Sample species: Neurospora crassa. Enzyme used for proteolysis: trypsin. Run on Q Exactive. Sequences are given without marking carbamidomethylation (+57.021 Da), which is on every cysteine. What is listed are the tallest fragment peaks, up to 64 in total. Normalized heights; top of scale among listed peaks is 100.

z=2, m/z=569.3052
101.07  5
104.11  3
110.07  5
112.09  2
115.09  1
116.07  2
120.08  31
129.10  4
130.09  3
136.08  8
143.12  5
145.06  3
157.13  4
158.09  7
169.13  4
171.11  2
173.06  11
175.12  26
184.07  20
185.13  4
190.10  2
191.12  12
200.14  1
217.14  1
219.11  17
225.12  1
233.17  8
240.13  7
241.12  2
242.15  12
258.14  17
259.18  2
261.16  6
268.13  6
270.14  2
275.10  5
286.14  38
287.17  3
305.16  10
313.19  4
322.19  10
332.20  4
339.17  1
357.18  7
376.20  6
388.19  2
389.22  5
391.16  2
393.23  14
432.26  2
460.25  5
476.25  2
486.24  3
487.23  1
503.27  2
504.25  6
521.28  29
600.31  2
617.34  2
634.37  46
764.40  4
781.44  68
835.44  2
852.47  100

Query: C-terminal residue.
Arginine (R).

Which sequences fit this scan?
DGIAFLQAFR (very high)

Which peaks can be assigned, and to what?
101.07: Q immonium, 112.09: R-NH3 immonium, 120.08: F immonium, 143.12: GI-CO internal, 145.06: a2, 157.13: IA-CO internal, 158.09: y1-NH3, 171.11: GI internal, 173.06: b2, 175.12: y1, 185.13: IA internal, 191.12: AF-CO internal, 219.11: AF internal, 233.17: FL-CO internal, 242.15: LQ internal, 258.14: a3, 261.16: FL internal, 268.13: b3-H2O, 286.14: b3, 305.16: y2-NH3, 313.19: LQA internal, 322.19: y2, 332.20: IAF internal, 339.17: b4-H2O, 357.18: b4, 376.20: y3-NH3, 389.22: FLQ internal, 393.23: y3, 460.25: AFLQ internal, 503.27: y9-NH3++, 521.28: y4, 617.34: b6, 634.37: y5, 764.40: y6-NH3, 781.44: y6, 835.44: y7-NH3, 852.47: y7

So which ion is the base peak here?
m/z: 852.47 | Ion: y7 | Description: the last 7 residues (AFLQAFR), charge 1+